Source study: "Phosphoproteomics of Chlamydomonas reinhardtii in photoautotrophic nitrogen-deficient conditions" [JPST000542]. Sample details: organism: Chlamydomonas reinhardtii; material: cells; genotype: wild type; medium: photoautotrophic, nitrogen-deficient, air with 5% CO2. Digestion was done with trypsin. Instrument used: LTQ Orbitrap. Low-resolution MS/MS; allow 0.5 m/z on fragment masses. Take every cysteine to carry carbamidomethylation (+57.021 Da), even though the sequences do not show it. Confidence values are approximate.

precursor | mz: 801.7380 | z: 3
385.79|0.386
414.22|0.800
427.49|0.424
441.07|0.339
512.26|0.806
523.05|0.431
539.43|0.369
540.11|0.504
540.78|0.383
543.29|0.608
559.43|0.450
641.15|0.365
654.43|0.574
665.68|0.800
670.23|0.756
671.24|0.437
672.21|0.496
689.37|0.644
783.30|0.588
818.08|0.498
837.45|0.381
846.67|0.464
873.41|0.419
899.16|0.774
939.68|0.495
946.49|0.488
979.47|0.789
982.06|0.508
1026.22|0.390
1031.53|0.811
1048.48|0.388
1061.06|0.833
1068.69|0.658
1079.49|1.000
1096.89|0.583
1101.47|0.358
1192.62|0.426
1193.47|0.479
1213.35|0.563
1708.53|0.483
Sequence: IAGNALAAAAAALLGGAQEGAEAVS(ph)R
Confidence: highly likely
Mods: phosphorylation on S25
Molecular formula: C98H168N31O37P
Monoisotopic mass: 2402.1955 Da
Precursor mass error: -1.4 ppm
Bonds covered: 9 of 25
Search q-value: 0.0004
Order not fixed by the main ion series: I1-L13, G15-A17, Q18-E19, S25-R26
Assigned peaks: [(414.22, "y4-H3PO4"), (441.07, "y3"), (512.26, "y4"), (540.78, "b13²⁺"), (543.29, "y5-H3PO4"), (641.15, "y5"), (689.37, "b17²⁺"), (818.08, "b19²⁺"), (837.45, "b20-H2O²⁺"), (846.67, "b20²⁺"), (946.49, "b22²⁺"), (982.06, "b23²⁺"), (1026.22, "y9"), (1031.53, "b24²⁺"), (1079.49, "b13"), (1192.62, "b14")]